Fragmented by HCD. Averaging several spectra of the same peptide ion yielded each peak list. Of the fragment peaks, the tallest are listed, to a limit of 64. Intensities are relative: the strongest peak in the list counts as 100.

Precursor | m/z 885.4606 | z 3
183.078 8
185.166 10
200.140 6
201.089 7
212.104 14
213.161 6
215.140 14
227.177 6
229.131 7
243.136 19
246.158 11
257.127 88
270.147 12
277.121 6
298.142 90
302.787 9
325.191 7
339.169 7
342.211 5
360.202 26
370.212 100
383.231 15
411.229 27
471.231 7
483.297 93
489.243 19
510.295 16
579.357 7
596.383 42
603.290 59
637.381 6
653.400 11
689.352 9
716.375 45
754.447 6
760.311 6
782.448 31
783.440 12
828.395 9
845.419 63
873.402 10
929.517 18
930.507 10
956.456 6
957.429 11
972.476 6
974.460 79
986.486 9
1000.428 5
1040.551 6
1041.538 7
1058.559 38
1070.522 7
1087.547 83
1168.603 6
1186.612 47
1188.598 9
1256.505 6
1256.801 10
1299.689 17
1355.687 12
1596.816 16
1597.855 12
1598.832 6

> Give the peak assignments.
183.078 is int. AE-H2O | 185.166 is int. IV-CO | 201.089 is int. AE | 213.161 is int. IV | 215.140 is int. EI-CO | 227.177 is int. IL | 229.131 is a2 | 243.136 is int. EI | 246.158 is y2 | 257.127 is b2 | 277.121 is int. EF | 298.142 is int. EPA | 342.211 is int. EIV | 360.202 is y3 | 370.212 is b3 | 411.229 is int. PAEI | 471.231 is y4-H2O | 483.297 is b4 | 489.243 is y4 | 510.295 is int. PAEIV | 579.357 is b5-NH3 | 596.383 is b5 | 603.290 is y5 | 653.400 is b6 | 716.375 is y6 | 754.447 is a7 | 782.448 is b7 | 783.440 is b7+i | 828.395 is y7-NH3 | 845.419 is y7 | 929.517 is b8 | 930.507 is b8+i | 956.456 is y8-H2O | 957.429 is y8-NH3 | 974.460 is y8 | 1040.551 is b9-H2O | 1041.538 is b9-NH3 | 1058.559 is b9 | 1070.522 is y9-NH3 | 1087.547 is y9 | 1168.603 is y10-H2O | 1186.612 is y10 | 1355.687 is b12

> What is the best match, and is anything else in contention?
[+57.0215]-AQILLGEFEPAEIVLEELNENAR
Confidence: 99%

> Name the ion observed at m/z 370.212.
m/z 370.212 is identified as b3, representing the first 3 residues (AQI), charge 1+.

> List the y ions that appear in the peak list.
y2, y3, y4, y5, y6, y7, y8, y9 and y10.